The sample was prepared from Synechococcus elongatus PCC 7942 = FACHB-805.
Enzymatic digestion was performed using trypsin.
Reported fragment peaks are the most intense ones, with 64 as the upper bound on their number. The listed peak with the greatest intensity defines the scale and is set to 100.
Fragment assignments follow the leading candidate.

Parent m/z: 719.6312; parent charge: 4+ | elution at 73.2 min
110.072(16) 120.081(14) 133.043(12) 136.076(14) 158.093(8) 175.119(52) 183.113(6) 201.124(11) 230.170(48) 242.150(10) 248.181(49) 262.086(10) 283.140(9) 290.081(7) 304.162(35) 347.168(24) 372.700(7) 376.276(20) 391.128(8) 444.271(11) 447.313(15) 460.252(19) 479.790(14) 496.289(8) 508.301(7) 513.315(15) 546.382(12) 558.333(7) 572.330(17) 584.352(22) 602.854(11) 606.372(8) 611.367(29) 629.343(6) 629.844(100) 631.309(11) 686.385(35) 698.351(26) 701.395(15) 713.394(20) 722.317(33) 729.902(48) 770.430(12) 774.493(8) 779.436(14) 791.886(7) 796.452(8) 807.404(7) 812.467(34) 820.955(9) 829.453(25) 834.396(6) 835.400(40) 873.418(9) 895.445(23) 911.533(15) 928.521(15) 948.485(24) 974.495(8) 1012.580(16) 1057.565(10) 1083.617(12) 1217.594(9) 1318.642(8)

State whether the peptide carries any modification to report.
Modified: yes (a TMT 6/10/11-plex tag on the N-terminus, a TMT 6/10/11-plex tag on K2 and carbamidomethylation on C13).

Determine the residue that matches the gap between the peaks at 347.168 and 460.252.
Measured gap 113.084 versus residue mass 113.084: a match to leucine or isoleucine (L/I).

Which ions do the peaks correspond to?
- imm(C(cam)), 133.043
- y1-NH3, 158.093
- y1, 175.119
- tag ion, 230.170
- y3, 347.168
- internal-TC(cam)E, 391.128
- b4++, 444.271
- y4, 460.252
- b5++, 479.790
- b6++, 508.301
- b7++, 572.330
- b8++, 629.844
- b9++, 686.385
- y6, 701.395
- b10++, 729.902
- b11-H2O++, 770.430
- b11++, 779.436
- b12-H2O++, 820.955
- y7, 829.453
- y8, 928.521
- b14++, 974.495
- y9, 1057.565
- y10, 1217.594
- y11, 1318.642

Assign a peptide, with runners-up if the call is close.
- (tmt)-GK(tmt)NEAGQDLSVTC(cam)EVQQLLGDR, probability 99%
Further peaks fit a co-eluting peptide: (tmt)-MNSC(cam)ILQATVVEAPQLR/3 at m/z 720.39, with y4 513.315, y5 584.352, y6 713.394, b4 722.317, y7 812.467, b5 835.400, y8 911.533, b6 948.485, y9 1012.580, y10 1083.617